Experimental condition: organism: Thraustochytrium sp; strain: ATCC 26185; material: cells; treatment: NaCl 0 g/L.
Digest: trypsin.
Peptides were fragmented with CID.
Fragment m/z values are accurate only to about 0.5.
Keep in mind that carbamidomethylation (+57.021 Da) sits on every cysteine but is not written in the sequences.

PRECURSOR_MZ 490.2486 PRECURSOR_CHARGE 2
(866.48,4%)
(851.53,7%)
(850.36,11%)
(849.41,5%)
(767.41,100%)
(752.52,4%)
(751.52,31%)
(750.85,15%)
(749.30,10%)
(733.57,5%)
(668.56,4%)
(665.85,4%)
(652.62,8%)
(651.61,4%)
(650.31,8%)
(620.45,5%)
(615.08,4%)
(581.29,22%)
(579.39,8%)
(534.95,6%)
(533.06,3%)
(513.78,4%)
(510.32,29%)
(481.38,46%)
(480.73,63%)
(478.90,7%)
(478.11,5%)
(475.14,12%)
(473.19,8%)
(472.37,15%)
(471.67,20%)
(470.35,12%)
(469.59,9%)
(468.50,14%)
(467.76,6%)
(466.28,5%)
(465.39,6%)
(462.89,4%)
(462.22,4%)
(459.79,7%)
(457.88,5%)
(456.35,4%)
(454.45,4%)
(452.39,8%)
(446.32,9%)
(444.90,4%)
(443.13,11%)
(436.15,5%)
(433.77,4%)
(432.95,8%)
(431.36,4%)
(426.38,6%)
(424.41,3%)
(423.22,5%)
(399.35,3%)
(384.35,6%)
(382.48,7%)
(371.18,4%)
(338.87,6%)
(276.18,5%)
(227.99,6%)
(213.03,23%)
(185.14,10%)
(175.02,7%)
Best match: LVDAASM[Oxidation]TR (99%)
Elemental formula: C39H70N12O15S
Theoretical neutral mass: 978.4804 Da
Explained intensity: 37%
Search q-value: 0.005
Assignments: y7 767.41, precursor-H2O(2+) 481.38, y4 510.32, y5 581.29, b5 470.35, a2 185.14, y7-H2O 749.30, b5-H2O 452.39, y2 276.18, y3 423.22, y8-NH3 849.41, y8 866.48, b4 399.35